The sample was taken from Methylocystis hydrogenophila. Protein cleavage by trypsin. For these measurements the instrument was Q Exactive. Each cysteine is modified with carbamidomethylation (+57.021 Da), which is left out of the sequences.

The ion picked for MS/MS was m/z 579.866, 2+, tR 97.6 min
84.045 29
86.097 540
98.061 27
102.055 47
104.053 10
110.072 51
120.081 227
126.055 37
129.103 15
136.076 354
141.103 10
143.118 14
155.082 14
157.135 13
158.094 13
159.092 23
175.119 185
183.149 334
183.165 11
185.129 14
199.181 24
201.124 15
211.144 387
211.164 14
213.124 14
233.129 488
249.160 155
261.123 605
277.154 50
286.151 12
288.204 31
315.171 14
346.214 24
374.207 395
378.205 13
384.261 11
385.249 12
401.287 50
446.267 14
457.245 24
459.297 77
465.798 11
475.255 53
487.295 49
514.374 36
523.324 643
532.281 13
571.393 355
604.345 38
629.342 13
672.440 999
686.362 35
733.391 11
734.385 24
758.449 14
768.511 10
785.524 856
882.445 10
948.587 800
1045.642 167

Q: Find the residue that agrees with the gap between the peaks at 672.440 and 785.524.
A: Observed difference: 113.084. Matching residue: leucine or isoleucine (L/I). Residue mass: 113.084.

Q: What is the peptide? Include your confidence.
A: LPYITGLIIR - 99%

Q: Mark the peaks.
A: 175.12 (y1), 288.20 (y2), 401.29 (y3), 514.37 (y4), 571.39 (y5), 672.44 (y6), 785.52 (y7), 948.59 (y8), 1045.64 (y9), 523.32 (y9^2+), 211.14 (b2), 374.21 (b3), 487.30 (b4), 758.45 (b7), 158.09 (y1-NH3), 384.26 (y3-NH3), 183.15 (a2), 346.21 (a3), 459.30 (a4), 233.13 (internal PY-CO), 249.16 (internal YI-CO), 261.12 (internal PY), 277.15 (internal YI), 378.21 (internal YIT), 475.26 (internal PYIT), 86.10 (Imm-L/I), 136.08 (Imm-Y)

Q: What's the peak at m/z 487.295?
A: That's b4 at m/z 487.295, in other words the first 4 residues (LPYI), charge 1+.

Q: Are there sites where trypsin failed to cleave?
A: Missed cleavages: none.

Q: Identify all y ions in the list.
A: y1, y2, y3, y4, y5, y6, y7, y8 and y9.